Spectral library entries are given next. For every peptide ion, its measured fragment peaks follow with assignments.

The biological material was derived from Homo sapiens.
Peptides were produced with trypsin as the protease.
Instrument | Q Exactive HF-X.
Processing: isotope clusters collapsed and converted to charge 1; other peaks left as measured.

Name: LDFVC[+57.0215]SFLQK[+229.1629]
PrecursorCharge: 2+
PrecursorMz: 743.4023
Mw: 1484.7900
mz_array: [101.071,102.055,103.054,110.072,117.102,120.081,133.043,136.076,157.061,159.092,173.150,175.119,176.160,183.113,186.154,201.124,207.114,219.150,220.076,226.120,227.103,229.119,230.060,230.171,233.165,235.108,246.128,247.145,248.071,248.182,260.107,263.104,298.140,313.245,316.167,330.182,330.271,331.166,348.193,362.171,367.144,376.188,376.277,377.129,386.261,389.150,395.139,407.176,429.250,445.210,447.262,486.325,487.309,504.336,508.224,559.329,617.420,618.313,764.490,787.444,851.522,994.526,1011.553,1110.621]
intensity_array: [2,2,2,14,2,100,9,5,2,3,2,5,2,4,2,9,2,14,3,2,2,36,3,46,2,8,2,4,5,7,5,10,2,2,2,4,2,2,4,3,2,26,45,9,2,5,10,2,2,3,3,3,10,37,2,2,28,2,15,3,19,2,22,3]
annotation: ["Imm-Q",null,null,null,null,"Imm-F","Imm-C(cam)",null,null,null,null,null,null,null,null,"a2","internal SF-CO","internal FV-CO","internal C[+57.0215]S-CO",null,null,"b2","internal C[+57.0215]S-H2O","tag ion",null,"internal SF",null,"internal FV","internal C[+57.0215]S",null,"internal VC[+57.0215]","internal DF",null,null,null,null,null,null,"a3","internal DFV",null,"b3","y1","internal C[+57.0215]SF-H2O",null,null,"internal C[+57.0215]SF","internal FVC[+57.0215]",null,null,null,"y2-H2O","y2-NH3","y2","internal C[+57.0215]SFL",null,"y3",null,"y4",null,"y5","y6-NH3","y6","y7"]
Posterior probability: 0.99

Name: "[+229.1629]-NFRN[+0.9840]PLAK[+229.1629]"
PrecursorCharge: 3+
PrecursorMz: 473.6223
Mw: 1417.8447
mz_array: [101.071,110.072,112.087,115.087,120.081,136.076,173.150,175.119,183.150,188.160,211.145,214.549,230.171,242.151,248.181,288.204,292.195,310.198,344.214,359.214,376.277,428.263,429.266,447.314,458.283,463.288,478.328,489.362,491.283,501.329,508.309,535.309,550.368,560.399,576.334,605.285,608.294,630.359,647.384,657.452,665.394,690.427,703.363,745.385,762.411,842.439,944.554,972.550,1060.781,1061.597,1103.731,1104.602,1107.747,1108.625,1110.617,1189.694,1189.822,1244.706,1260.729,1260.857,1262.734,1263.865,1418.857,1418.984]
intensity_array: [5,20,6,8,15,9,7,13,7,7,4,5,100,5,9,5,5,4,22,7,61,8,12,64,5,6,6,6,16,6,11,5,6,18,15,8,7,7,30,50,6,88,8,59,96,5,17,5,6,22,10,12,6,5,7,6,6,13,27,45,61,28,67,65]
annotation: [null,null,"Imm-R-NH3",null,"Imm-F",null,null,null,null,null,null,null,"tag ion",null,null,null,null,"y6^3+","b1",null,"y1",null,null,"y2",null,"a2",null,null,"b2",null,null,null,null,"y3",null,null,null,"b3-NH3","b3","y4",null,null,null,"b4-NH3","b4","b5-NH3","a6","b6",null,null,null,null,null,null,null,null,null,null,null,null,null,null,"precursor",null]
Posterior probability: 0.99

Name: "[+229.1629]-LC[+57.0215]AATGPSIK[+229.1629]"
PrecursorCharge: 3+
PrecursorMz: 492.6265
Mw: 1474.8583
mz_array: [110.071,116.017,120.081,136.076,155.082,155.118,157.097,167.082,167.093,173.129,173.150,175.119,176.160,185.092,186.153,188.160,212.103,214.364,224.103,230.171,242.114,242.161,248.181,255.174,315.260,343.255,360.281,376.276,386.260,412.276,414.292,421.296,472.298,473.331,475.291,480.314,483.315,489.361,503.286,537.336,546.328,553.835,558.385,574.323,576.393,586.377,617.365,636.319,645.361,673.446,702.381,718.413,728.398,730.467,746.408,757.424,785.420,801.561,803.430,829.554,1318.892,1319.768,1321.778,1475.894]
intensity_array: [15,6,11,4,12,5,11,6,3,4,5,10,4,11,4,4,4,6,5,85,5,4,5,9,12,34,7,100,6,8,4,4,4,9,6,11,4,39,63,15,19,3,9,67,60,7,12,4,33,28,6,5,12,7,16,13,8,4,12,5,4,8,7,16]
annotation: [null,null,null,null,"internal GP",null,"internal PS-CO","internal PS-H2O",null,null,null,null,null,"internal PS",null,null,null,null,"internal GPS-H2O","tag ion","internal GPS",null,null,null,"a1","b1",null,"y1",null,null,null,null,null,null,"a2",null,null,"y2","b2",null,"a3",null,"y3-H2O","b3","y3",null,"a4",null,"b4","y4",null,"a5","b5-H2O","y5","b5",null,"b6-H2O",null,"b6",null,null,null,null,null]
Posterior probability: 0.99

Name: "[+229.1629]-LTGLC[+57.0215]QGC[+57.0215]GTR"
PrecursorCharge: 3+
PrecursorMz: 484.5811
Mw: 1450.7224
mz_array: [101.071,102.055,110.072,112.087,116.017,120.081,133.043,136.076,144.012,158.093,159.077,173.150,175.119,178.065,186.088,218.060,230.171,238.083,247.114,248.181,259.141,276.167,289.097,298.152,315.260,316.162,329.092,333.189,343.255,346.119,376.277,400.277,426.292,429.302,444.303,452.812,457.298,473.329,476.193,493.220,501.325,533.215,550.242,559.435,586.414,614.409,660.290,661.274,678.300,683.430,689.494,712.285,733.535,746.445,774.440,815.541,821.305,838.332,846.619,902.609,916.588,944.583,1002.709,1058.627]
intensity_array: [8,2,5,3,9,4,54,2,3,10,2,2,19,7,2,4,39,3,3,3,4,3,4,3,9,6,6,17,16,2,7,3,2,2,20,4,7,8,3,10,100,3,38,3,27,35,7,16,18,5,3,7,4,5,3,15,3,6,14,3,2,3,4,6]
annotation: ["Imm-Q",null,null,"Imm-R-NH3",null,null,"Imm-C(cam)",null,null,"y1-NH3","internal TG",null,"y1",null,"internal QG","internal GC[+57.0215]","tag ion",null,"y4^2+",null,"y2-NH3","y2","internal C[+57.0215]Q",null,"a1","y3-NH3",null,"y3","b1","internal C[+57.0215]QG",null,null,"b2-H2O",null,"b2",null,null,"a3","y4-NH3","y4","b3","y5-NH3","y5",null,"a4","b4","y6-H2O","y6-NH3","y6",null,null,null,null,"a5","b5",null,"y7-NH3","y7",null,null,null,null,null,null]
Posterior probability: 0.99